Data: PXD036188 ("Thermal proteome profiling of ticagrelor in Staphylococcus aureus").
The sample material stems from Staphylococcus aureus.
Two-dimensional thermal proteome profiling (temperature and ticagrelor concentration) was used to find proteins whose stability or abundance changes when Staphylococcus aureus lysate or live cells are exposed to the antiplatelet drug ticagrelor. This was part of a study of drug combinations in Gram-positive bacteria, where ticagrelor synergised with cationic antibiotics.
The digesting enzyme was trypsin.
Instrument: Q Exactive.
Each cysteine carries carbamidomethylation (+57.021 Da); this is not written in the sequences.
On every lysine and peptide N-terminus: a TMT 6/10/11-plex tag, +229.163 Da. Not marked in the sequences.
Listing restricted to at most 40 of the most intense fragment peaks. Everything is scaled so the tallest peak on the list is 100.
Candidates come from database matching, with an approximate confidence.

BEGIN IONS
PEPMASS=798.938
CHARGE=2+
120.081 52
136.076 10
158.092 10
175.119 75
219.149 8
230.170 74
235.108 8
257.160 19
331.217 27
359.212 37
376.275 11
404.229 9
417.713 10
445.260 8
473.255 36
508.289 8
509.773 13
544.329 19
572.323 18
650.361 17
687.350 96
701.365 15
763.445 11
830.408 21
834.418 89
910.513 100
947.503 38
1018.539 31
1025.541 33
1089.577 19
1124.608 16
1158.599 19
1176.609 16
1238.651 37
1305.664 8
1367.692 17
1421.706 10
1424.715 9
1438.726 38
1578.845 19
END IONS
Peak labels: 175.119 y1 +R; 508.289 y4 +SFV; 650.361 y6 +AA; 763.445 y7 +I; 910.513 y8 +F; 1025.541 y9 +D; 1124.608 y10 +V; 1238.651 y11 +N; 359.212 b1 +E; 473.255 b2 +N; 572.323 b3 +V; 687.350 b4 +D; 834.418 b5 +F; 947.503 b6 +I; 1018.539 b7 +A; 1089.577 b8 +A; 1176.609 b9 +S; 158.092 y1-NH3; 257.160 y2-NH3; 404.229 y3-NH3; 1158.599 b9-H2O; 1305.664 b10-H2O; 331.217 a1; 445.260 a2; 544.329 a3; 235.108 int(SF); 120.081 imm F; 230.170 whole tag
Call: ENVDFIAASFVR (90%)
Chemical formula: C70[13C]4H114N17[15N]O21; Calculated mass: 1595.8510 Da; Matched intensity: 84%; Bonds covered: 10 of 11; Source protein: Pyruvate kinase (pyk, Q99TG5); Species: Staphylococcus aureus; Precursor neutral mass: 1595.861 Da; Residues whose order the peaks leave open: F10-V11